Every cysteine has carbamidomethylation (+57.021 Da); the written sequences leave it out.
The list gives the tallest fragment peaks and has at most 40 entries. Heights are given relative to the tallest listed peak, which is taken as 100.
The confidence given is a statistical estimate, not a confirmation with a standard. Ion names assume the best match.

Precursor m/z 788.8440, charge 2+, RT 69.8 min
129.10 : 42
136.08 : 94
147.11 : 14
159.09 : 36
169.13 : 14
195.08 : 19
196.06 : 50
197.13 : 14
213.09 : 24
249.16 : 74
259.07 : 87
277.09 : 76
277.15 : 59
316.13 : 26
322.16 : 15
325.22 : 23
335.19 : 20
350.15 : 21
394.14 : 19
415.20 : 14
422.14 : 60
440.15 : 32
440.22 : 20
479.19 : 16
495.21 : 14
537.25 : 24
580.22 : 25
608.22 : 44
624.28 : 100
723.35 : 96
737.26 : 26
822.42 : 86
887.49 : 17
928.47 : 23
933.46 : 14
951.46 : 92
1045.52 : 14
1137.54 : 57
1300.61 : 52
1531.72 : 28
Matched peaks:
* 147.11 = y1
* 335.19 = y3
* 537.25 = y5
* 624.28 = y6
* 723.35 = y7
* 822.42 = y8
* 951.46 = y9
* 1137.54 = y10
* 1300.61 = y11
* 277.09 = b2
* 440.15 = b3
* 129.10 = y1-H2O
* 933.46 = y9-H2O
* 213.09 = b2-CH4SO
* 259.07 = b2-H2O
* 422.14 = b3-H2O
* 608.22 = b4-H2O
* 737.26 = b5-H2O
* 316.13 = int. WE
* 322.16 = int. YW-CO
* 350.15 = int. YW
* 415.20 = int. WEV
* 479.19 = int. YWE
* 136.08 = Imm-Y
* 159.09 = Imm-W
First choice: EM[Oxidation]YWEVVSSDTSK
Posterior probability: 99%
Alternative assignments: n/a
Theoretical neutral mass: 1575.6763 Da
Precursor mass error: -1.8 ppm
Share of listed intensity explained: 74%
Cleavages seen: 9 of 12
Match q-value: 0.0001
Measured neutral mass: 1575.673 Da
Order taken from the database: E1-M2, S9-D10, T11-S12

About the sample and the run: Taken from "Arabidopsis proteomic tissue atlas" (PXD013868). Material from Arabidopsis thaliana was analysed. For digestion, trypsin was used. Peptides were fragmented with HCD and the spectra were recorded on Q Exactive HF.